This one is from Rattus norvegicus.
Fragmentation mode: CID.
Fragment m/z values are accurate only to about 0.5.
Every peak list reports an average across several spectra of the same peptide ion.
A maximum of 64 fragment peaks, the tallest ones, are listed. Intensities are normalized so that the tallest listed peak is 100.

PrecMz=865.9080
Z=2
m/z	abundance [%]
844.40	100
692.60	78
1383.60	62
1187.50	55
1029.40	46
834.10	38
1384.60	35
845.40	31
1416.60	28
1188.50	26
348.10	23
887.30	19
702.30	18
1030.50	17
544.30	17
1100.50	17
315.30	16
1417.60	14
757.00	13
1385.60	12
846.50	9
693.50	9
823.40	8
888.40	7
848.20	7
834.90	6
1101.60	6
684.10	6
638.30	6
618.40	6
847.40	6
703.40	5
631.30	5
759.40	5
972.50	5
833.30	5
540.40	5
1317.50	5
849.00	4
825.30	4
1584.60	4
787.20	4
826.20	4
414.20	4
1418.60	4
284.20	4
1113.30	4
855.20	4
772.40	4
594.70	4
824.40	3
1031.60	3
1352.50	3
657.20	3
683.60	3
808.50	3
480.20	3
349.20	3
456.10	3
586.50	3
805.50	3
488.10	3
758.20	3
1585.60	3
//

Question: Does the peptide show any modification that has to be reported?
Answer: Yes: oxidation on M1 and oxidation on M13.

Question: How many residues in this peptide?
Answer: 17 residues long.

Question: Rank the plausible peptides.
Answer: M[+15.9949]AEPVSAGQPEGM[+15.9949]VPAK (confidence 99%)

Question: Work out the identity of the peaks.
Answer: 315.30 -> y3; 348.10 -> b3; 414.20 -> y4; 544.30 -> b5; 618.40 -> y6; 631.30 -> b6; 692.60 -> y14 2+; 702.30 -> b7; 703.40 -> b7 M+1; 757.00 -> y15 2+; 759.40 -> b8; 844.40 -> y8; 845.40 -> y8 M+1; 887.30 -> b9; 888.40 -> b9 M+1; 972.50 -> y9; 1029.40 -> y10; 1030.50 -> y10 M+1; 1100.50 -> y11; 1101.60 -> y11 M+1; 1113.30 -> b11; 1187.50 -> y12; 1188.50 -> y12 M+1; 1317.50 -> b13; 1383.60 -> y14; 1384.60 -> y14 M+1; 1416.60 -> b14; 1417.60 -> b14 M+1; 1584.60 -> b16; 1585.60 -> b16 M+1

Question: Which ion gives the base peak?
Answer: mz=844.40; ion=y8; description=the last 8 residues (PEGMVPAK), charge 1+

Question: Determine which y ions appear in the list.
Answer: y3, y4, y6, y8, y9, y10, y11, y12, y14 and y15.